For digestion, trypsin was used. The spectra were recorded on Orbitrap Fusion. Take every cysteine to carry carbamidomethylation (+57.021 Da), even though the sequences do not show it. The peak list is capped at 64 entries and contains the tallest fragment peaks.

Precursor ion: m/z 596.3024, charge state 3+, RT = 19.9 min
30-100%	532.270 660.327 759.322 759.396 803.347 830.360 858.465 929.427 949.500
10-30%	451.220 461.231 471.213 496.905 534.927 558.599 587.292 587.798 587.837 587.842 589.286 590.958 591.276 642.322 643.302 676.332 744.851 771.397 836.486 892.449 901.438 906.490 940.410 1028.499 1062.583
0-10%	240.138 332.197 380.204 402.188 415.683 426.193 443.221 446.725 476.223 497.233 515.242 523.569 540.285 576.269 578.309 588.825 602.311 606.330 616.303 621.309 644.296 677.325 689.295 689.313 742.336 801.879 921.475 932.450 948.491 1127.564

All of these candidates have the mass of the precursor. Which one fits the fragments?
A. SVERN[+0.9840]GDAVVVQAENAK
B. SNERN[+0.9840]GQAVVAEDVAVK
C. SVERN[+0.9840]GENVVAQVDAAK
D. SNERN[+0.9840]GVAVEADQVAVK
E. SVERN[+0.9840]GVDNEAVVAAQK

A. Series b and y, matched ions: 13 for A, 1 for B, 1 for C, 0 for D and 1 for E.

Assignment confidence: probable, 90%
Fragment matches:
380.204: y7^2
415.683: b8^2
443.221: y4-H2O
461.231: y4
515.242: y5-NH3
532.270: y5
616.303: a6
642.322: y6-H2O
643.302: y6-NH3
644.296: b6
660.327: y6
759.322: b7
759.396: y7
830.360: b8
858.465: y8
901.438: a9
929.427: b9
1028.499: b10
1127.564: b11